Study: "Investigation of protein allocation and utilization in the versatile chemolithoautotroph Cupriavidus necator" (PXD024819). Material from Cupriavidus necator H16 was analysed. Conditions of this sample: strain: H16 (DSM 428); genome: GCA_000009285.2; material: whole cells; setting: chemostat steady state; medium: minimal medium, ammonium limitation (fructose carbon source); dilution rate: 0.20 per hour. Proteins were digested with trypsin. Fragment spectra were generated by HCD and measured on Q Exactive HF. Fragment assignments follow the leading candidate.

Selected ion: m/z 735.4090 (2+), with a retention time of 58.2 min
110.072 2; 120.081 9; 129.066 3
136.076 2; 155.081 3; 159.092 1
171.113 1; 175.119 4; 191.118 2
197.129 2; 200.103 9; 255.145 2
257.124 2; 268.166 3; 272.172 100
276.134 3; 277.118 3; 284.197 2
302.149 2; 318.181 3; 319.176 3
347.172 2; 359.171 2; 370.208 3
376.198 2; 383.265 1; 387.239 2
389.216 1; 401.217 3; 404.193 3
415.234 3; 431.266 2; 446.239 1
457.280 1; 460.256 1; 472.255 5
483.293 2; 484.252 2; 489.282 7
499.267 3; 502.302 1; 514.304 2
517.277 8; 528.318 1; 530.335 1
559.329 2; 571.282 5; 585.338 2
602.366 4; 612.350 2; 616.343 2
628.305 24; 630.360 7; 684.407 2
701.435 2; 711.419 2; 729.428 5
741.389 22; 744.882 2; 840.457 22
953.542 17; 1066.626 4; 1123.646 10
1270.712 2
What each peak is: 175.119 = y1 +R; 272.172 = y2 +P; 484.252 = y4 +PD; 571.282 = y5 +S; 628.305 = y6 +G; 741.389 = y7 +L; 840.457 = y8 +V; 953.542 = y9 +L; 1066.626 = y10 +L; 1123.646 = y11 +G; 1270.712 = y12 +F; 129.066 = b2 +GA; 200.103 = b3 +A; 347.172 = b4 +F; 404.193 = b5 +G; 517.277 = b6 +L; 630.360 = b7 +L; 729.428 = b8 +V; 255.145 = y2-NH3; 499.267 = b6-H2O; 612.350 = b7-H2O; 711.419 = b8-H2O; 319.176 = a4; 376.198 = a5; 489.282 = a6; 602.366 = a7; 701.435 = a8; 171.113 = GL internal; 276.134 = AFG internal; 284.197 = GLL internal; 318.181 = FGL internal; 383.265 = GLLV internal; 389.216 = AFGL internal; 431.266 = FGLL internal; 120.081 = Imm-F
Best hit: GAAFGLLVLGSPDPR
Confidence in the match: 0.99
Mods: none; Molecular formula: C67H108N18O19; Theoretical neutral mass: 1468.8038 Da; Error: -0.2 ppm; Bond coverage: 12 of 14; Taxon: Cupriavidus necator; Precursor neutral mass: 1468.803 Da; Order not fixed by the main ion series: G1-A2, P12-D13